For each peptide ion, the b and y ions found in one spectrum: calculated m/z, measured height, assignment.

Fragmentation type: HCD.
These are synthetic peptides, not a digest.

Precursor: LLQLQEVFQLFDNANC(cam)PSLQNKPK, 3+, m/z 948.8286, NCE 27
> 147.113 (int. 100) <y1+>
> 227.175 (int. 3899) <b2+>
> 244.166 (int. 2000) <y2+>
> 355.234 (int. 10000) <b3+>
> 372.261 (int. 500) <y3+>
> 456.269 (int. 800) <y8++>
> 468.318 (int. 2200) <b4+>
> 486.303 (int. 700) <y4+>
> 536.284 (int. 600) <y9++>
> 593.306 (int. 500) <y10++>
> 596.377 (int. 900) <b5+>
> 614.362 (int. 700) <y5+>
> 628.824 (int. 400) <y11++>
> 685.846 (int. 1000) <y12++>
> 725.419 (int. 1200) <b6+>
> 727.446 (int. 400) <y6+>
> 743.359 (int. 800) <y13++>
> 814.478 (int. 200) <y7+>
> 816.894 (int. 2400) <y14++>
> 824.488 (int. 1000) <b7+>
> 873.436 (int. 3201) <y15++>
> 911.531 (int. 3000) <y8+>
> 937.465 (int. 2200) <y16++>
> 971.556 (int. 400) <b8+>
> 1010.999 (int. 7300) <y17++>
> 1060.533 (int. 4399) <y18++>
> 1071.562 (int. 900) <y9+>
> 1099.615 (int. 400) <b9+>
> 1125.055 (int. 6499) <y19++>
> 1185.604 (int. 1100) <y10+>
> 1189.084 (int. 7598) <y20++>
> 1212.699 (int. 200) <b10+>
> 1245.626 (int. 6602) <y21++>
> 1256.642 (int. 400) <y11+>
> 1301.160 (int. 1700) <b22++>
> 1309.655 (int. 2400) <y22++>
> 1366.197 (int. 200) <y23++>
> 1370.685 (int. 900) <y12+>
> 1485.711 (int. 600) <y13+>
> 1632.780 (int. 700) <y14+>
> 1745.864 (int. 100) <y15+>

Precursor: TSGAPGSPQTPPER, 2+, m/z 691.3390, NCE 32
> 175.119 (int. 500) <y1+>
> 189.087 (int. 900) <b2+>
> 246.108 (int. 4099) <b3+>
> 317.146 (int. 2000) <b4+>
> 401.214 (int. 400) <y3+>
> 412.717 (int. 1801) <y7++>
> 414.198 (int. 200) <b5+>
> 456.233 (int. 500) <y8++>
> 471.220 (int. 100) <b6+>
> 498.267 (int. 5098) <y4+>
> 533.270 (int. 9199) <y10++>
> 558.252 (int. 400) <b7+>
> 568.788 (int. 600) <y11++>
> 599.315 (int. 1200) <y5+>
> 727.373 (int. 400) <y6+>
> 824.426 (int. 5000) <y7+>
> 884.411 (int. 100) <b10+>
> 911.458 (int. 800) <y8+>
> 968.480 (int. 1500) <y9+>
> 1065.532 (int. 10000) <y10+>
> 1136.569 (int. 100) <y11+>
> 1193.591 (int. 600) <y12+>

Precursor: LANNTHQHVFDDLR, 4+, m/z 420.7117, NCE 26
> 175.119 (int. 800) <y1+>
> 185.128 (int. 1300) <b2+>
> 288.203 (int. 10000) <y2+>
> 333.166 (int. 300) <y5++>
> 403.230 (int. 1000) <y3+>
> 451.230 (int. 300) <y7++>
> 458.723 (int. 1000) <b8++>
> 461.225 (int. 400) <y11+++>
> 464.881 (int. 200) <b12+++>
> 499.239 (int. 2000) <y12+++>
> 515.259 (int. 300) <y8++>
> 518.257 (int. 2900) <y4+>
> 522.918 (int. 4600) <y13+++>
> 583.789 (int. 1500) <y9++>
> 634.313 (int. 1600) <y10++>
> 665.325 (int. 6699) <y5+>
> 691.334 (int. 1899) <y11++>
> 696.818 (int. 600) <b12++>
> 748.355 (int. 700) <y12++>
> 764.394 (int. 1100) <y6+>
> 779.379 (int. 300) <b7+>
> 901.453 (int. 900) <y7+>
> 1029.511 (int. 400) <y8+>

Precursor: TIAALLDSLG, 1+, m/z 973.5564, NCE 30
> 215.139 (int. 2200) <b2+>
> 286.176 (int. 4800) <b3+>
> 357.213 (int. 10000) <b4+>
> 470.297 (int. 6499) <b5+>
> 504.266 (int. 400) <y5+>
> 583.381 (int. 1400) <b6+>
> 617.350 (int. 300) <y6+>
> 698.408 (int. 900) <b7+>
> 785.440 (int. 800) <b8+>

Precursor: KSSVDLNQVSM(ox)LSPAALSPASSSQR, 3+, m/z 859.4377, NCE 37
> 175.119 (int. 1100) <y1+>
> 216.134 (int. 400) <b2+>
> 303.178 (int. 300) <y2+>
> 366.685 (int. 800) <y7++>
> 372.698 (int. 400) <b7++>
> 390.210 (int. 400) <y3+>
> 402.235 (int. 500) <b4+>
> 410.201 (int. 200) <y8++>
> 436.727 (int. 700) <b8++>
> 477.242 (int. 700) <y4+>
> 486.261 (int. 200) <b9++>
> 517.262 (int. 1300) <b5+>
> 529.777 (int. 400) <b10++>
> 564.274 (int. 1300) <y5+>
> 586.307 (int. 400) <y12++>
> 603.295 (int. 300) <b11++>
> 630.346 (int. 1200) <b6+>
> 635.311 (int. 1200) <y6+>
> 703.353 (int. 200) <b13++>
> 732.363 (int. 10000) <y7+>
> 744.389 (int. 800) <b7+>
> 819.396 (int. 7500) <y8+>
> 872.447 (int. 1801) <b8+>
> 932.480 (int. 3501) <y9+>
> 971.516 (int. 1300) <b9+>
> 1003.517 (int. 2600) <y10+>
> 1058.548 (int. 600) <b10+>
> 1074.554 (int. 1300) <y11+>
> 1171.607 (int. 8999) <y12+>
> 1205.583 (int. 500) <b11+>
> 1258.639 (int. 1400) <y13+>
> 1318.667 (int. 200) <b12+>
> 1371.723 (int. 300) <y14+>
> 1405.699 (int. 400) <b13+>

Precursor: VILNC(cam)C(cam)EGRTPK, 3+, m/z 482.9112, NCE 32
> 147.113 (int. 500) <y1+>
> 213.160 (int. 1500) <b2+>
> 244.166 (int. 1100) <y2+>
> 345.213 (int. 200) <y3+>
> 504.223 (int. 1801) <y8++>
> 558.336 (int. 800) <y5+>
> 561.245 (int. 3799) <y9++>
> 617.787 (int. 10000) <y10++>
> 674.329 (int. 2200) <y11++>
> 687.378 (int. 600) <y6+>
> 847.409 (int. 1200) <y7+>
> 1007.440 (int. 1100) <y8+>
> 1121.483 (int. 400) <y9+>

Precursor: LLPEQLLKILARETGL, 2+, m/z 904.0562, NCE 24
> 227.175 (int. 250) <b2+>
> 581.329 (int. 500) <b5+>
> 646.352 (int. 500) <y6+>
> 677.924 (int. 250) <y12++>
> 694.413 (int. 250) <b6+>
> 759.436 (int. 750) <y7+>
> 790.972 (int. 10000) <y14++>
> 809.998 (int. 250) <b14++>
> 847.514 (int. 750) <y15++>
> 872.520 (int. 750) <y8+>
> 1000.615 (int. 750) <y9+>
> 1113.699 (int. 500) <y10+>
> 1226.783 (int. 250) <y11+>
> 1580.937 (int. 500) <y14+>

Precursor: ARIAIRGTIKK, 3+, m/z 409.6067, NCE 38
> 147.113 (int. 9238) <y1+>
> 228.146 (int. 4177) <b2+>
> 275.208 (int. 1140) <y2+>
> 341.230 (int. 5444) <b3+>
> 369.740 (int. 1266) <b7++>
> 388.292 (int. 253) <y3+>
> 412.267 (int. 5571) <b4+>
> 420.264 (int. 8735) <b8++>
> 443.795 (int. 253) <y8++>
> 476.806 (int. 3037) <b9++>
> 500.337 (int. 253) <y9++>
> 525.351 (int. 3923) <b5+>
> 540.854 (int. 10000) <b10++>
> 546.361 (int. 380) <y5+>
> 681.452 (int. 380) <b6+>
> 839.521 (int. 1013) <b8+>
> 952.605 (int. 506) <b9+>

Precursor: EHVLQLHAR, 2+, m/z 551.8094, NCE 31
> 175.119 (int. 2100) <y1+>
> 240.134 (int. 200) <b4++>
> 246.156 (int. 1100) <y2+>
> 267.109 (int. 6899) <b2+>
> 366.177 (int. 4299) <b3+>
> 369.224 (int. 200) <y6++>
> 383.215 (int. 1899) <y3+>
> 418.759 (int. 300) <y7++>
> 479.261 (int. 600) <b4+>
> 487.288 (int. 3101) <y8++>
> 496.299 (int. 2400) <y4+>
> 607.320 (int. 600) <b5+>
> 624.358 (int. 4600) <y5+>
> 720.404 (int. 1000) <b6+>
> 737.442 (int. 10000) <y6+>
> 836.510 (int. 8701) <y7+>

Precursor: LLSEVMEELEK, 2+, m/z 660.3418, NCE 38
> 147.113 (int. 4399) <y1+>
> 227.175 (int. 9199) <b2+>
> 276.155 (int. 3799) <y2+>
> 314.207 (int. 1700) <b3+>
> 389.239 (int. 6001) <y3+>
> 443.250 (int. 800) <b4+>
> 518.282 (int. 5698) <y4+>
> 647.325 (int. 5098) <y5+>
> 778.365 (int. 8901) <y6+>
> 877.434 (int. 5698) <y7+>
> 1006.476 (int. 1700) <y8+>
> 1093.508 (int. 10000) <y9+>
> 1206.592 (int. 1000) <y10+>

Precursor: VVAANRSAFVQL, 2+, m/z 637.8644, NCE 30
> 132.102 (int. 1000) <y1+>
> 199.144 (int. 7900) <b2+>
> 260.160 (int. 5298) <y2+>
> 270.181 (int. 2000) <b3+>
> 341.218 (int. 300) <b4+>
> 359.229 (int. 1000) <y3+>
> 385.219 (int. 500) <b8++>
> 458.754 (int. 1899) <b9++>
> 506.297 (int. 200) <y4+>
> 508.288 (int. 700) <b10++>
> 572.317 (int. 300) <b11++>
> 611.362 (int. 700) <b6+>
> 698.394 (int. 500) <b7+>
> 769.432 (int. 3000) <b8+>
> 820.468 (int. 300) <y7+>
> 916.500 (int. 8501) <b9+>
> 934.510 (int. 1000) <y8+>
> 1005.548 (int. 1300) <y9+>
> 1015.568 (int. 10000) <b10+>
> 1076.585 (int. 6401) <y10+>
> 1143.627 (int. 900) <b11+>
> 1175.653 (int. 300) <y11+>

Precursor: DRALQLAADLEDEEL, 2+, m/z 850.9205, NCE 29
> 132.102 (int. 1899) <y1+>
> 261.145 (int. 1600) <y2+>
> 272.135 (int. 600) <b2+>
> 384.722 (int. 1500) <b7++>
> 390.187 (int. 400) <y3+>
> 420.240 (int. 500) <b8++>
> 456.257 (int. 2100) <b4+>
> 477.754 (int. 2400) <b9++>
> 505.214 (int. 600) <y4+>
> 534.296 (int. 1000) <b10++>
> 584.315 (int. 3501) <b5+>
> 598.817 (int. 900) <b11++>
> 634.257 (int. 400) <y5+>
> 656.331 (int. 1400) <b12++>
> 697.399 (int. 5498) <b6+>
> 720.852 (int. 600) <b13++>
> 747.341 (int. 600) <y6+>
> 768.436 (int. 7798) <b7+>
> 839.473 (int. 6899) <b8+>
> 954.500 (int. 10000) <b9+>
> 1067.584 (int. 5400) <b10+>
> 1196.627 (int. 7798) <b11+>
> 1311.654 (int. 5098) <b12+>
> 1440.697 (int. 4700) <b13+>
> 1569.739 (int. 800) <b14+>